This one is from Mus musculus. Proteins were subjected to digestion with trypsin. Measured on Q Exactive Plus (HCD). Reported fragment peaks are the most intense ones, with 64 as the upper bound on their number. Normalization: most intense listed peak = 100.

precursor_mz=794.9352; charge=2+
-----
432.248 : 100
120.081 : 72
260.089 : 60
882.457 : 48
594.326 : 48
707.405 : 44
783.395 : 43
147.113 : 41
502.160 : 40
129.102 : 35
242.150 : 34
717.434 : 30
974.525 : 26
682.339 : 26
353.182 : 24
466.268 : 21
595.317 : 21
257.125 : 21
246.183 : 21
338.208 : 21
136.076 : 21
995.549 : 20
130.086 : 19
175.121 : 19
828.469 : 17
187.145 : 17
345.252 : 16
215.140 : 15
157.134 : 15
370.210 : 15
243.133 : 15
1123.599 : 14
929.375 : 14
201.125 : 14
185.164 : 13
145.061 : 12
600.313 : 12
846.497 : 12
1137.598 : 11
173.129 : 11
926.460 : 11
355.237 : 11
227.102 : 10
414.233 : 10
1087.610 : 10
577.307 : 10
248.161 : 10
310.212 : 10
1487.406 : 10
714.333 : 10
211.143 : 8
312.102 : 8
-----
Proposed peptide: [-17.0265]-QLLQQLVTSYPSTK
Probability correct: 99%
Elemental formula: C72H117N17O23; Calculated mass: 1587.8508 Da; Cleavages seen: 10 of 13; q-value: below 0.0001; Source protein: Integrator complex subunit 7 (Ints7, Q7TQK1); Location: 216-229; Protein's organism: Mus musculus; Measured neutral mass: 1587.856 Da; Order not fixed by the main ion series: Q1-L3, P11-S12
What each peak is:
147.113	y1
248.161	y2
432.248	y4
595.317	y5
682.339	y6
783.395	y7
882.457	y8
995.549	y9
1123.599	y10
338.208	b3
466.268	b4
594.326	b5
707.405	b6
129.102	y1-H2O
130.086	y1-NH3
414.233	y4-H2O
577.307	b5-NH3
310.212	a3
173.129	internal VT-CO
201.125	internal VT
242.150	internal LQ
257.125	internal QQ
355.237	internal LLQ
370.210	internal LQQ
136.076	imm(Y)